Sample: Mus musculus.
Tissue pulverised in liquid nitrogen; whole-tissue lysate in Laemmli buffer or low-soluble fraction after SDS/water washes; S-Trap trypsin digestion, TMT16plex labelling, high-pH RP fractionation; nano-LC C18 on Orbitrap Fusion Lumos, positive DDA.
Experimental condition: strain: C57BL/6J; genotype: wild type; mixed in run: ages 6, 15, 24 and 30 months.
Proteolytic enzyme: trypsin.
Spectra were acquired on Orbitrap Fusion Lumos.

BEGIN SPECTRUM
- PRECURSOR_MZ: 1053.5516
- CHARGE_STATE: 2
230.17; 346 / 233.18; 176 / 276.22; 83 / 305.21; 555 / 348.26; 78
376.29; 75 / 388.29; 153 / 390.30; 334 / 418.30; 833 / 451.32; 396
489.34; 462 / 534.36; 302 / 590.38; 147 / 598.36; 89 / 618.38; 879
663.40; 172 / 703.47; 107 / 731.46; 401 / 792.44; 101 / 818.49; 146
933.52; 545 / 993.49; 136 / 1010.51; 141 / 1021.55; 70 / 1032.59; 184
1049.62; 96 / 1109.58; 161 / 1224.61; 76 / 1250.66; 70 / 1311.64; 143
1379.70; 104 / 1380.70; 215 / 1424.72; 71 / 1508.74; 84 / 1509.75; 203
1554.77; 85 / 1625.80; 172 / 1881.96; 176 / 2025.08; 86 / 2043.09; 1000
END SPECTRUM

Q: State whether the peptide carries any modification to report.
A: Yes. Reportable: a TMTpro tag on the N-terminus, dioxidation on W8, oxidation on M11 and a TMTpro tag on K12.

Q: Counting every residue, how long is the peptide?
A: Peptide length = 12 residues.

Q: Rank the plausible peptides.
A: [TMTpro]-LAEISDVW[Dioxidation]EEM[Oxidation]K[TMTpro] (highly likely)

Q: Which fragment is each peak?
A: 305.21 cleaved tag; 390.30 a1; 418.30 b1; 451.32 y1; 489.34 b2; 534.36 y2-CH4SO; 590.38 a3; 598.36 y2; 618.38 b3; 663.40 y3-CH4SO; 703.47 a4; 731.46 b4; 792.44 y4-CH4SO; 818.49 b5; 933.52 b6; 1010.51 y5-CH4SO; 1021.55 precursor-CH4SO^2; 1032.59 b7; 1109.58 y6-CH4SO; 1224.61 y7-CH4SO; 1250.66 b8; 1311.64 y8-CH4SO; 1379.70 b9; 1424.72 y9-CH4SO; 1508.74 b10

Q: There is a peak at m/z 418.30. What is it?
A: m/z 418.30: b1, the first residue (L), charge 1+.

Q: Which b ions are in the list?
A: b1, b2, b3, b4, b5, b6, b7, b8, b9 and b10.